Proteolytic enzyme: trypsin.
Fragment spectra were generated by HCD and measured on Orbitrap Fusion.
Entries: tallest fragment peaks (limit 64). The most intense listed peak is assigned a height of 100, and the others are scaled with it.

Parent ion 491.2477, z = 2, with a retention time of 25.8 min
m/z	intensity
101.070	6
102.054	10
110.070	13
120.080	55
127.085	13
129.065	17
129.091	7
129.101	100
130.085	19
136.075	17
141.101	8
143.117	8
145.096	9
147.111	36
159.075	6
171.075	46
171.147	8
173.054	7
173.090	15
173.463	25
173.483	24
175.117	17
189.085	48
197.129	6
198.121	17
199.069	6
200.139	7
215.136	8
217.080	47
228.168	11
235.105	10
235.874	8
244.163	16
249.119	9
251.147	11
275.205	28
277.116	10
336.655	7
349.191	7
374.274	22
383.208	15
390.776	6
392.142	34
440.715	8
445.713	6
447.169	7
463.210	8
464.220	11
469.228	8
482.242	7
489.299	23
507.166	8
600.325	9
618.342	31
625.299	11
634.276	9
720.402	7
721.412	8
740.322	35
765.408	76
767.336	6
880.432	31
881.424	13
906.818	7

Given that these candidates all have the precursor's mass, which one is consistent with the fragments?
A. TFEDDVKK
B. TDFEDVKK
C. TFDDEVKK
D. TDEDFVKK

B (TDFEDVKK). The matched b and y ions number 6 for A, 9 for B, 6 for C and 7 for D.

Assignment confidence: 0.99
Matched peaks:
  147.111 y1
  275.205 y2
  374.274 y3
  489.299 y4
  618.342 y5
  765.408 y6
  383.208 y6^2
  880.432 y7
  217.080 b2
  129.101 y1-18
  130.085 y1-17
  600.325 y5-18
  199.069 b2-18
  189.085 a2
  482.242 prec-18^2
  228.168 int(VK)
  249.119 int(FE-28)
  277.116 int(FE)
  392.142 int(DFE)
  507.166 int(DFED)
  102.054 E immonium
  120.080 F immonium